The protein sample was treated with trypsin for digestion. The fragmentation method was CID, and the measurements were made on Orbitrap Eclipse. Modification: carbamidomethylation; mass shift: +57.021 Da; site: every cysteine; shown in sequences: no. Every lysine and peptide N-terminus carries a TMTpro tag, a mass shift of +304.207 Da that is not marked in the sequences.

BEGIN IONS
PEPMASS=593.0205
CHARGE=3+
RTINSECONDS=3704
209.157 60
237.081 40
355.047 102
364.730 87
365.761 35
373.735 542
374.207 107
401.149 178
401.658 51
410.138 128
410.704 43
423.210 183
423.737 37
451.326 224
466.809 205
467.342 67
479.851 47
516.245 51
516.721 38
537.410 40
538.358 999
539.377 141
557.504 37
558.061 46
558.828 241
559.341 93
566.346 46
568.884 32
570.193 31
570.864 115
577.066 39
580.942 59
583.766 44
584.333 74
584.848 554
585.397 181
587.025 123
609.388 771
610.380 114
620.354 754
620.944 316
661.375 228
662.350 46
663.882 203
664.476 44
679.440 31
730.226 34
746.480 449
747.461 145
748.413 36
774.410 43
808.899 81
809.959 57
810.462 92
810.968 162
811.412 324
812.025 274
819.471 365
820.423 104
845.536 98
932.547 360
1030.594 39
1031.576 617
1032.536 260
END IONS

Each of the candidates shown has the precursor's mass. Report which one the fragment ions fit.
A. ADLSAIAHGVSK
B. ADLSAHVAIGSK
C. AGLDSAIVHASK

It is C, AGLDSAIVHASK. Matching the b and y ions to the spectrum gives 4 for A, 4 for B and 14 for C.

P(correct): 99%
Peak identities:
mz,ion
364.730,y4-H2O^2
373.735,y4^2
451.326,y1
538.358,y2
558.828,y8^2
584.848,b9^2
587.025,precursor-H2O^3
609.388,y3
620.354,b10^2
661.375,b4
663.882,b11^2
746.480,y4
748.413,b5
819.471,b6
845.536,y5
932.547,b7
1031.576,b8